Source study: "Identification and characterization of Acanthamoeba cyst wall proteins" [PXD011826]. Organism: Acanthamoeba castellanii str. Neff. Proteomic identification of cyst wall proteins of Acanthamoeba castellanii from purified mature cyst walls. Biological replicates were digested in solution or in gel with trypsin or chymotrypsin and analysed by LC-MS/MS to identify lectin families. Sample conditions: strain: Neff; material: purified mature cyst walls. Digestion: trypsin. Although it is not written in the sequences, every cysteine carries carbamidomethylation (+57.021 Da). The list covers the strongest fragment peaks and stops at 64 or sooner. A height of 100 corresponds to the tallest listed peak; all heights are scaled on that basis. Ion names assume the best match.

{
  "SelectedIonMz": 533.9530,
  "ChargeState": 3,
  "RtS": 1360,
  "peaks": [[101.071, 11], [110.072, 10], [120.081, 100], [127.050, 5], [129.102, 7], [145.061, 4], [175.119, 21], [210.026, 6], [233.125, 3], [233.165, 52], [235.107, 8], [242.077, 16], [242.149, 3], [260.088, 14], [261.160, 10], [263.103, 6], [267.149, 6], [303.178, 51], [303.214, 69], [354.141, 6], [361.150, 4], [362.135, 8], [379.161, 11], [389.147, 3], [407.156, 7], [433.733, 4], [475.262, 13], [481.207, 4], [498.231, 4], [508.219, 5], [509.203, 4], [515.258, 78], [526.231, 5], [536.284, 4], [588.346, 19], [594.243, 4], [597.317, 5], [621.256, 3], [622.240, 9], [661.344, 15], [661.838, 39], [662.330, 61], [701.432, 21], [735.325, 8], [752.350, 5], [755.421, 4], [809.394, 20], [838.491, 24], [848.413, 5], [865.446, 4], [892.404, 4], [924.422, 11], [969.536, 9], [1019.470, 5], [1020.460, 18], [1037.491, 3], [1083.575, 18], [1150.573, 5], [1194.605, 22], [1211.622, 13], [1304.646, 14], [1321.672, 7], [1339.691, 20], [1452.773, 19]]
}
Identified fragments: 120.08 (F immonium) | 303.21 (y2) | 233.17 (a2) | 661.84 (y11-17(2+)) | 838.49 (y7) | 1194.61 (y10-17) | 175.12 (y1) | 701.43 (y6) | 1339.69 (y11) | 588.35 (y5) | 1452.77 (y12) | 1083.58 (y9) | 661.34 (y11-18(2+)) | 1211.62 (y10) | 475.26 (y4) | 101.07 (Q immonium) | 110.07 (H immonium) | 261.16 (b2) | 969.54 (y8) | 1321.67 (y11-18) | 597.32 (y10-18(2+)) | 242.15 (internal-LQ)
Best hit: FLQQNMHLLGDKR
Match confidence: very high
PTMs: none; Molecular formula: C70H114N22O19S; Calculated monoisotopic mass: 1598.8351 Da; Share of listed intensity explained: 53%; Bond coverage: 11 of 12; Protein match: CBS domain containing protein (ACA1_382260, L8GVX6); Residues: 218-230; Observed mass: 1598.837 Da; Order taken from the database: G10-D11